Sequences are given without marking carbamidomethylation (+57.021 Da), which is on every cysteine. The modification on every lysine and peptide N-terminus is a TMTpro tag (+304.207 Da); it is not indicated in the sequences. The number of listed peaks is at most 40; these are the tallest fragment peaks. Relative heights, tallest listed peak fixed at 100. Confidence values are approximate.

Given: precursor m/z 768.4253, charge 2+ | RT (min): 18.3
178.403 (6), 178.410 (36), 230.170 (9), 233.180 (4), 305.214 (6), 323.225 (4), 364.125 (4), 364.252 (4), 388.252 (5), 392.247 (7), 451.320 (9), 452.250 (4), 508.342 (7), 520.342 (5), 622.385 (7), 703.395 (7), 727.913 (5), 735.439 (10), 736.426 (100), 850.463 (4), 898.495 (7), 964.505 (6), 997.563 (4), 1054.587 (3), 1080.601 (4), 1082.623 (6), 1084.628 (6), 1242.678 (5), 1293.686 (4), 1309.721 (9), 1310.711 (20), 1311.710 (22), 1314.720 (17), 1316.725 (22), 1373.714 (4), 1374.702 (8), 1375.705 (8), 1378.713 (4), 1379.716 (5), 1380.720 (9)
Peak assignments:
- y1 +K, 451.320
- y2 +G, 508.342
- y3 +N, 622.385
- y5 +EF, 898.495
- y6 +V, 997.563
- b1 +S, 392.247
- y7-CH4SO, 1080.601
- b4-CH4SO, 703.395
- b5-CH4SO, 850.463
- b6-CH4SO, 964.505
- a1, 364.252
- precursor-CH4SO 2+, 736.426
- tag ion, 305.214
Sequences that fit: {"SM[Oxidation]VEFNGK": "90%"}
Elemental formula: C55[13C]14H112N12[15N]4O20S | Theoretical neutral mass: 1534.8311 Da | Mass error: +3.2 ppm | Cleavages seen: 6 of 7 | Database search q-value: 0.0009 | Protein match: DNA damage-binding protein 1 (DDB1, Q16531) | Location: 872-879 | Specificity: one end was not made by the enzyme | Residues whose order the peaks leave open: E4-F5

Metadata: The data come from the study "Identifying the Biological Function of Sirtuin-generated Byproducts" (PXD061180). Sample source (organism): Homo sapiens. The sample: strain: HCT116; material: cell lysate; extract: soluble fraction after 48-58 °C heat gradient; multiplexed treatments: water control, O-acetyl-ADP-ribose, ADP-ribose, nicotinamide, NAD, AMP (1 mM each). Digested with trypsin. Spectra from Orbitrap Fusion Lumos, fragmentation method HCD.